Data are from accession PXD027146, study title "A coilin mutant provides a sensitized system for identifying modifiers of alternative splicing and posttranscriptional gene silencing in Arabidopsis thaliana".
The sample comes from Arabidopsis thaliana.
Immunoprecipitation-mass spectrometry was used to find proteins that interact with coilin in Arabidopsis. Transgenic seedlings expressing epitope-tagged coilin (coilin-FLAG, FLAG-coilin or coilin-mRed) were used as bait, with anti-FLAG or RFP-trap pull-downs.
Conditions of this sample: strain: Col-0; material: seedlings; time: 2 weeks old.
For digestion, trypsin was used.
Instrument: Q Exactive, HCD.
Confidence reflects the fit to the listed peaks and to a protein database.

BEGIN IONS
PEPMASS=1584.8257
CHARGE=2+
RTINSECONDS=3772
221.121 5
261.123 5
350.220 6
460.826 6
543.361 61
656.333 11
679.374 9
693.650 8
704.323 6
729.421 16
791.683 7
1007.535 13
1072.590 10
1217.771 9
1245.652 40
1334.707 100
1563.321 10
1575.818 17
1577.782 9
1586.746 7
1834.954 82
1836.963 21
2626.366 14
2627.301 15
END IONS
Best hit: VHILTDGRDVLDGSSVGFVETLEADLAALR (0.60); else none of these (0.40)
Ions assigned: y5 (543.361), y7 (729.421), y10 (1072.590), y18 (1834.954), y24(2+) (1245.652), b3 (350.220), b6 (679.374), b9 (1007.535), b12 (1334.707), parent-H2O(2+) (1575.818)